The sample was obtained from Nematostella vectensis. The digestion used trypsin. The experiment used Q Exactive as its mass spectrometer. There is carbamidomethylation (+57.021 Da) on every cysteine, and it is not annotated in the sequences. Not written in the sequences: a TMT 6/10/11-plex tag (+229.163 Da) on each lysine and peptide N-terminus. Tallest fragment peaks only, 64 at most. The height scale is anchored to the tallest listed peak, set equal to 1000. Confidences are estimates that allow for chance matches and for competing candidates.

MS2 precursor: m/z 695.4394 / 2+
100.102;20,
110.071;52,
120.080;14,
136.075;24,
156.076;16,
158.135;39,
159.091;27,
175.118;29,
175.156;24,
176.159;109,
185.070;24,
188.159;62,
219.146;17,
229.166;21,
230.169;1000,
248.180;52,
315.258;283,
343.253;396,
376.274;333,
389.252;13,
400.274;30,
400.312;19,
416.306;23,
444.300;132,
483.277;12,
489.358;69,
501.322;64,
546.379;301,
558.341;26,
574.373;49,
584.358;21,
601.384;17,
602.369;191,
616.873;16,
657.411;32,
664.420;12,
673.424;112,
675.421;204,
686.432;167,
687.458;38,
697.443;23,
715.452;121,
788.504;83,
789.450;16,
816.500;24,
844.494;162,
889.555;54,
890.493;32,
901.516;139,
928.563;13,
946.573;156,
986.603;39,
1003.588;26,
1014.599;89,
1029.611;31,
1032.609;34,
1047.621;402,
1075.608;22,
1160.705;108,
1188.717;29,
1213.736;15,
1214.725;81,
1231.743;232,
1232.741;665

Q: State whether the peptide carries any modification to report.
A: Nope.

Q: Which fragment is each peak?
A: y1 376.274, y2 489.358, y3 546.379, y4 675.421, y5 788.504, y6 889.555, y7 946.573, y8 1047.621, b1 343.253, b2 444.300, b3 501.322, b4 602.369, b5 715.452, b6 844.494, b7 901.516, b8 1014.599, y4-H2O 657.411, y7-H2O 928.563, y8-H2O 1029.611, b4-H2O 584.358, b5-H2O 697.443, a1 315.258, a2 416.306, a4 574.373, a5 687.458, a6 816.500, a8 986.603, parent-H2O++ 686.432, intact tag 230.169

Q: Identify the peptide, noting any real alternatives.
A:
  ITGTIEGLK (very strong, 99%)